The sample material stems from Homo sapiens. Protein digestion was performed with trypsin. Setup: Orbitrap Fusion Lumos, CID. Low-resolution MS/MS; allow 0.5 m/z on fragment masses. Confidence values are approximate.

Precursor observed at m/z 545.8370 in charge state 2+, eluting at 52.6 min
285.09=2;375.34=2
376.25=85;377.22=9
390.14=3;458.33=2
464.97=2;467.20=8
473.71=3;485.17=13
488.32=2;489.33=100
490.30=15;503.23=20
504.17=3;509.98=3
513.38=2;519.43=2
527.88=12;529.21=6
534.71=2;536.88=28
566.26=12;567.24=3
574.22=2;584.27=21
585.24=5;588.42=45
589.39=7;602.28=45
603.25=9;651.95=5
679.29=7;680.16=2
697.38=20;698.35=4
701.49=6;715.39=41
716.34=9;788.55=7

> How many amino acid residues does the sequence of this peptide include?
Residue count: 9.

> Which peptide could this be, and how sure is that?
GSSASLVLK[TMT6plex]
Chance of being right: 99%

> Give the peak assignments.
376.25 (y1), 489.33 (y2), 588.42 (y3), 701.49 (y4), 788.55 (y5), 390.14 (b5), 503.23 (b6), 602.28 (b7), 715.39 (b8), 285.09 (b4-H2O), 485.17 (b6-H2O), 584.27 (b7-H2O), 697.38 (b8-H2O), 536.88 (p-H2O(2+)), 377.22 (y1 iso1), 490.30 (y2 iso1), 504.17 (b6 iso1), 585.24 (b7-H2O iso1), 589.39 (y3 iso1), 603.25 (b7 iso1), 698.35 (b8-H2O iso1), 716.34 (b8 iso1)